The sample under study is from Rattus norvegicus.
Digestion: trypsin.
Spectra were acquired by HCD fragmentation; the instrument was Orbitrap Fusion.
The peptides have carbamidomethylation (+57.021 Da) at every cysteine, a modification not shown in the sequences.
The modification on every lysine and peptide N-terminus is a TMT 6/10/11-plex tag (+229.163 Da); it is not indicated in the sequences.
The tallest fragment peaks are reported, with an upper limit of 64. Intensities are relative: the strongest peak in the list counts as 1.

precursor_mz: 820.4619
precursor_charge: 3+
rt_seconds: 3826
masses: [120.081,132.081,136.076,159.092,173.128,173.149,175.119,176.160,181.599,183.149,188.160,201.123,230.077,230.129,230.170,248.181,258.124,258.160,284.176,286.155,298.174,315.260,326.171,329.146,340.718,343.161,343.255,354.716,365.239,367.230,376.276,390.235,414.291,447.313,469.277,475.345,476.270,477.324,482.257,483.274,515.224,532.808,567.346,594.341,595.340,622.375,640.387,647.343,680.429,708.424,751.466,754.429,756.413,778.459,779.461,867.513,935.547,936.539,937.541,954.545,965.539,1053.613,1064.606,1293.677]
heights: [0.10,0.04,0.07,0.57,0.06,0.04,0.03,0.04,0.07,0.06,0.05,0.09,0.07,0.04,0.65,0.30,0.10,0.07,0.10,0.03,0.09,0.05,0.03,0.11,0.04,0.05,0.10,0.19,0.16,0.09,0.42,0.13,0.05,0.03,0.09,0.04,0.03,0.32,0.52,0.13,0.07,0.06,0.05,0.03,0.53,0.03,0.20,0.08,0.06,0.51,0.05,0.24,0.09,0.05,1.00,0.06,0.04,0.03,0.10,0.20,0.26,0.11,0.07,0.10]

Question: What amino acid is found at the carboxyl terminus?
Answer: Lysine [K].

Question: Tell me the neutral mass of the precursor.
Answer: Evaluating 3 × (m/z − 1.00728) gives 2458.364 Da.

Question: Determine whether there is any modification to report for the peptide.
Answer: No, nothing to report.

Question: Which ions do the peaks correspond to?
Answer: 136.076 [imm(Y)]; 159.092 [imm(W)]; 173.128 [internal SL-CO]; 201.123 [internal SL]; 230.077 [internal ND]; 230.129 [internal AW-CO]; 230.170 [cleaved tag]; 258.124 [internal AW]; 258.160 [internal WV-CO]; 286.155 [internal WV]; 298.174 [b3++]; 329.146 [internal VND]; 343.161 [internal NDI]; 354.716 [b4++]; 367.230 [b1]; 376.276 [y1]; 390.235 [b5++]; 477.324 [y2]; 482.257 [b2]; 483.274 [b6++]; 515.224 [internal WVND]; 532.808 [b7++]; 567.346 [a3]; 595.340 [b3]; 622.375 [y3-H2O]; 640.387 [y3]; 647.343 [b9++]; 680.429 [a4]; 708.424 [b4]; 751.466 [a5]; 754.429 [y4]; 779.461 [b5]; 867.513 [y5]; 936.539 [y6-H2O]; 937.541 [a6]; 954.545 [y6]; 965.539 [b6]; 1053.613 [y7]; 1064.606 [b7]; 1293.677 [b9]

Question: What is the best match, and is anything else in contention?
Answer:
  HDIIAWVNDIVSLNYTK 99%

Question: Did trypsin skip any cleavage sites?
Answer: None present.

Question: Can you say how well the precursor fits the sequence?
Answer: The calculated m/z equals 820.4615; accordingly, the error equals +0.5 ppm.